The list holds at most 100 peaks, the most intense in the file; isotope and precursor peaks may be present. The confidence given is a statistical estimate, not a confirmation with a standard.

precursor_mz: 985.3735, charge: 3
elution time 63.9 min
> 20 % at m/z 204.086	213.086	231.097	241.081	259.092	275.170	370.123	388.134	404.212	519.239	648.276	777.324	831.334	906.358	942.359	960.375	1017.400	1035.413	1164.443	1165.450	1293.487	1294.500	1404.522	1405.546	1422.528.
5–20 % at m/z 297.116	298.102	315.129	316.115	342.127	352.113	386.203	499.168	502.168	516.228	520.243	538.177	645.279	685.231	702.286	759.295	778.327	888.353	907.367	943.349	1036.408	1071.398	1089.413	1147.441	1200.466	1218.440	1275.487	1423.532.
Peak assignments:
m/z 275.170: y3
m/z 404.212: y4
m/z 519.239: y5
m/z 648.276: y6
m/z 777.324: y7
m/z 906.358: y8
m/z 1035.413: y9
m/z 1164.443: y10
m/z 1293.487: y11
m/z 1422.528: y12
m/z 259.092: b2
m/z 388.134: b3
m/z 831.334: b7
m/z 960.375: b8
m/z 1089.413: b9
m/z 1404.522: b12
m/z 1218.440: b20 2+
m/z 386.203: y4-H2O
m/z 888.353: y8-H2O
m/z 1017.400: y9-H2O
m/z 1275.487: y11-H2O
m/z 241.081: b2-H2O
m/z 370.123: b3-H2O
m/z 499.168: b4-H2O
m/z 685.231: b6-H2O
m/z 942.359: b8-H2O
m/z 943.349: b8-NH3
m/z 1071.398: b9-H2O
m/z 231.097: a2
m/z 297.116: internal EGQ-H2O
m/z 298.102: internal EEG-H2O
m/z 315.129: internal EGQ
m/z 316.115: internal EEG
m/z 516.228: internal EKEE
m/z 520.243: y5 iso1
m/z 778.327: y7 iso1
m/z 907.367: y8 iso1
m/z 1036.408: y9 iso1
m/z 1165.450: y10 iso1
m/z 1294.500: y11 iso1
m/z 1423.532: y12 iso1
Top hit: EEEEGEKEEEEGQEEEEEEEDEGAK - secure
Theoretical neutral mass: 2953.1116 Da
Error: -4.4 ppm
Intensity explained: 86%
Bond coverage: 16 of 24
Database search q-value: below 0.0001
Neutral mass: 2953.099 Da
Order taken from the database: E4-K7, E10-G12, G23-K25

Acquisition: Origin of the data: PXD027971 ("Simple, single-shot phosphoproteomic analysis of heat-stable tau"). Organisms in this study: Macaca mulatta and Rattus norvegicus. Heat-stable (boiled, high salt, beta-mercaptoethanol) brain lysate; DTT or TCEP reduction, iodoacetamide alkylation, trypsin digestion, C18 desalting; total or TiO2-enriched phosphopeptides; nanoAcquity C18 140 min gradient, Q Exactive Plus, top-20 DDA HCD. The sample: material: dorsolateral prefrontal cortex; time: 28.6 years of age; age group: aged; extract: heat-stable fraction, total lysate (unenriched). Protease used: trypsin.